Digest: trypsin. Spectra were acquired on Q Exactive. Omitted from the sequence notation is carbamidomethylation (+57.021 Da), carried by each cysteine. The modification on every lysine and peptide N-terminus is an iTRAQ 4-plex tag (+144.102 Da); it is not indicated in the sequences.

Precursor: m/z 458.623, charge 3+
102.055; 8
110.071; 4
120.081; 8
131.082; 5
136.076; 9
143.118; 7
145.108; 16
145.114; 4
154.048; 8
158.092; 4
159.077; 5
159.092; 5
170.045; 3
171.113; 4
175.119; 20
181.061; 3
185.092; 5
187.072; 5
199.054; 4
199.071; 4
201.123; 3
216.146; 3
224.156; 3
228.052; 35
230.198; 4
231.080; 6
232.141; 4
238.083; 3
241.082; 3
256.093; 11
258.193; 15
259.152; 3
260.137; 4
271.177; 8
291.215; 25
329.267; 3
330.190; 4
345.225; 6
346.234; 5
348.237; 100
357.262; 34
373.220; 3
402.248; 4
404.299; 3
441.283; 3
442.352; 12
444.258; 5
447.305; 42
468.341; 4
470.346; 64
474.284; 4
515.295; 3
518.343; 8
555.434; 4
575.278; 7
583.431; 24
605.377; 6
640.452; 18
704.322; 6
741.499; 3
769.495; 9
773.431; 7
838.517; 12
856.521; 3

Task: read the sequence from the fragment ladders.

With a charge of 3+, the precursor at m/z 458.623 amounts to 1372.847 Da as a neutral molecule.

The y ions, taken from the C-terminus, build up from water plus a proton (19.018):
y1 291.215: +272.197 = K(+144.10)
y2 348.237: +57.022 = G
y3 447.305: +99.068 = V
y4 518.343: +71.038 = A
y5 605.377: +87.034 = S
Subtracting the last y ion from MH+: 768.48 = a gap that this step does not resolve

The b-ion series, read from the N-terminus, with a start of 1.007 (one proton):
b1 258.193: +257.186 = L/I with the terminal +144.10
b2 357.262: +99.069 = V
b3 470.346: +113.084 = L/I
b4 583.431: +113.085 = L/I
b5 640.452: +57.021 = G
b6 769.495: +129.043 = E
b7 856.521: +87.026 = S

The matched sequence, LVLLGESAVGK, has a theoretical mass of 1372.853 Da. The mass differences alone cannot distinguish L from I.

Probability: 0.99
Peak labels: y2 348.237 | b3 470.346 | y3 447.305 | b2 357.262 | y1 291.215 | b4 583.431 | b5 640.452 | intact tag 145.108 | b1 258.193 | a3 442.352 | b7-H2O 838.517 | b6 769.495 | y4 518.343 | imm. E 102.055 | y7-H2O 773.431 | internal LG-CO 143.118 | y5 605.377 | internal SA 159.077 | internal GE 187.072 | internal SA-CO 131.082 | internal LG 171.113 | a1 230.198 | a4 555.434 | a2 329.267 | y3^2+ 224.156 | b7 856.521 | a6 741.499